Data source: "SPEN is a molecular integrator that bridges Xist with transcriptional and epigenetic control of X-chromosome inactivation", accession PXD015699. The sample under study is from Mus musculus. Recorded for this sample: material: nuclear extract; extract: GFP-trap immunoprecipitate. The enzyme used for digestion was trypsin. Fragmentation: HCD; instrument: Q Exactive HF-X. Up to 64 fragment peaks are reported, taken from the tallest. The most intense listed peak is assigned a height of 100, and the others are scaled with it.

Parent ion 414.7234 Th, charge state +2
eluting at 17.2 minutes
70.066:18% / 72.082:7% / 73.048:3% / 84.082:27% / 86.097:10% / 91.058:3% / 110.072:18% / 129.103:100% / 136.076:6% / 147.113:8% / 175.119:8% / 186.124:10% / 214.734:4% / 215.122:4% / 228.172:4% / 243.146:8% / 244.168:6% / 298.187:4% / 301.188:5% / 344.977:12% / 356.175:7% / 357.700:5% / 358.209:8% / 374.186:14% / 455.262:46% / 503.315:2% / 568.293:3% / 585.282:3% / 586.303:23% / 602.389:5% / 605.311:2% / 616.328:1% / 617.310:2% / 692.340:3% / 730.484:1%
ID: GGKMPGGPK, 0.99
Modified residues: none
Molecular formula: C35H61N11O10S
Matched intensity: 72%
Backbone bonds with an ion: 7 of 8
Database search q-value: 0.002
From protein: Splicing factor, proline- and glutamine-rich (Sfpq, Q8VIJ6)
Protein positions: 201-209
Species: Mus musculus
Measured neutral mass: 827.432 Da
Order not shown by the fragments: none
Ions assigned:
mz,ion
70.066,immonium P
84.082,immonium K-NH3
129.103,y1-H2O
147.113,y1
243.146,b3
244.168,y2
301.188,y3
356.175,b4-H2O
357.700,y7 2+
358.209,y4
374.186,b4
455.262,y5
585.282,b7
586.303,y6